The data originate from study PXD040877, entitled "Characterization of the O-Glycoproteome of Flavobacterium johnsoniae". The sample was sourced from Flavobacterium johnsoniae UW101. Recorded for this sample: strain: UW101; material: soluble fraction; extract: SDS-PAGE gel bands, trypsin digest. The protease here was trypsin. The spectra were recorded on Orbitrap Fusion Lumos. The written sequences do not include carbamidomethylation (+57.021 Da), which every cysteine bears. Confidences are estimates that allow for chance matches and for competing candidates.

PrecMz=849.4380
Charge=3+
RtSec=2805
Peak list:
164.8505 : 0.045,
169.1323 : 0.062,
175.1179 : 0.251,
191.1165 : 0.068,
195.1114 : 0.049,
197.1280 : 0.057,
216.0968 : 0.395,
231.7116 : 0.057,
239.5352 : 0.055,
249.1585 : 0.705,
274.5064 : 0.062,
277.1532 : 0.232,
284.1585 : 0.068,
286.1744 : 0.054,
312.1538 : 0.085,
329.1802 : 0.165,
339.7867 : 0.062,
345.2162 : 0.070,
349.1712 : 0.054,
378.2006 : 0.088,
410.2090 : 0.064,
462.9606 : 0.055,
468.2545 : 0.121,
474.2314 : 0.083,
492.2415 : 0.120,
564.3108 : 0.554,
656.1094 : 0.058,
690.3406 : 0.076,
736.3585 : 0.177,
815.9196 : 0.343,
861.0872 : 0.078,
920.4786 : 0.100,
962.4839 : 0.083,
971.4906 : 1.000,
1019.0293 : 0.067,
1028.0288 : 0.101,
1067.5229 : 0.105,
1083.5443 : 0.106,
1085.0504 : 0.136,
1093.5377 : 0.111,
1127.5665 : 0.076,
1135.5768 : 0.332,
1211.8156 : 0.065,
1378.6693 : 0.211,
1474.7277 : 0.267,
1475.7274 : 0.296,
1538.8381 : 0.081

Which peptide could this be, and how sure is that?
YITNIPVDRPFFYAIGDFLER
Est. probability: 0.99
Alternative assignments: none in contention

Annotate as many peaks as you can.
971.4906 = y16^2, 249.1585 = a2, 564.3108 = y4, 216.0968 = internal-TN, 815.9196 = y13^2, 1135.5768 = y19^2, 1475.7274 = y12 13C, 1474.7277 = y12, 175.1179 = y1, 277.1532 = b2, 736.3585 = y6, 329.1802 = internal-ITN, 1085.0504 = y18^2, 468.2545 = internal-PVDR, 492.2415 = b4, 1083.5443 = y9, 1028.0288 = y17^2, 920.4786 = y8, 378.2006 = b3, 312.1538 = internal-PVD, 474.2314 = b4-18, 962.4839 = y16-18^2, 1019.0293 = y17-18^2, 169.1323 = internal-PV-28, 197.1280 = internal-PV

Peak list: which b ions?
b2, b3 and b4.